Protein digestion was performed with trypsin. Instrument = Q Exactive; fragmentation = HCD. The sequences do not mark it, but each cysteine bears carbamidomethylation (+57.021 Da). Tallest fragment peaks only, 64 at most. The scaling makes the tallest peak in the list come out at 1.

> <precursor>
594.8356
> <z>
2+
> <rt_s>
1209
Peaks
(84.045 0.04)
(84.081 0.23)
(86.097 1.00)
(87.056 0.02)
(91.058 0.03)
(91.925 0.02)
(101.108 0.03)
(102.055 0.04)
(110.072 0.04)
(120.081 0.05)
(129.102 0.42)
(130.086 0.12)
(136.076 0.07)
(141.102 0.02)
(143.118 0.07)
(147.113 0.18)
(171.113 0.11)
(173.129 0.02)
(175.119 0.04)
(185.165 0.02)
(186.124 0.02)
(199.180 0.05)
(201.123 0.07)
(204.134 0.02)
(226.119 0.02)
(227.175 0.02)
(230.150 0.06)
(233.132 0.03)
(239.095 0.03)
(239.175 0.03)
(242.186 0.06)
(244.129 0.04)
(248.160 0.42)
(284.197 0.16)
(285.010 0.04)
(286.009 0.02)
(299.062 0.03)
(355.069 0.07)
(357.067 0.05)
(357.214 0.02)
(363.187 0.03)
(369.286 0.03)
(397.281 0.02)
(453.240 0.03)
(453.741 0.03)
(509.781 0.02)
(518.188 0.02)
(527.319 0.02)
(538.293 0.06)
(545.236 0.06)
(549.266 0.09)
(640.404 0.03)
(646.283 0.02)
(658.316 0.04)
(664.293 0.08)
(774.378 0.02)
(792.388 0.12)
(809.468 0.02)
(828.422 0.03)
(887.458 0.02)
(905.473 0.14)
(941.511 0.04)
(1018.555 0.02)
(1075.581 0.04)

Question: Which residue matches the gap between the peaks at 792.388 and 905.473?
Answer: Taking the difference yields 113.085, in agreement with leucine or isoleucine (L/I), residue mass 113.084.

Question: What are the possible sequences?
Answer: IGIIKDWDTK
Probability: 0.99
Alternatives: none close

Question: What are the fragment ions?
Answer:
- 84.08: Imm-K-NH3
- 86.10: Imm-L/I
- 101.11: Imm-K
- 129.10: y1-H2O+
- 130.09: y1-NH3+
- 143.12: a2+
- 147.11: y1+
- 171.11: b2+
- 199.18: int. II-CO
- 227.18: int. II
- 230.15: y2-H2O+
- 242.19: int. IK
- 244.13: int. KD
- 248.16: y2+
- 284.20: b3+
- 357.21: int. IKD
- 363.19: y3+
- 369.29: a4+
- 397.28: b4+
- 453.24: y7++
- 453.74: y7++ isotope
- 509.78: y8++
- 518.19: int. DWDT
- 538.29: y9++
- 545.24: int. KDWD
- 549.27: y4+
- 640.40: b6+
- 646.28: y5-H2O+
- 664.29: y5+
- 774.38: y6-H2O+
- 792.39: y6+
- 887.46: y7-H2O+
- 905.47: y7+
- 941.51: b8+
- 1018.56: y8+
- 1075.58: y9+

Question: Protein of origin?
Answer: Small ribosomal subunit protein uS3 (rpsC, A3DJH8, Acetivibrio thermocellus), residues 12 to 21 (shared; other genes: 1).

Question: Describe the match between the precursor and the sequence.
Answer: The deviation from the calculated m/z of 594.8348 is +1.4 ppm.

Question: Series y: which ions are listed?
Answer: y1, y2, y3, y4, y5, y6, y7, y8 and y9.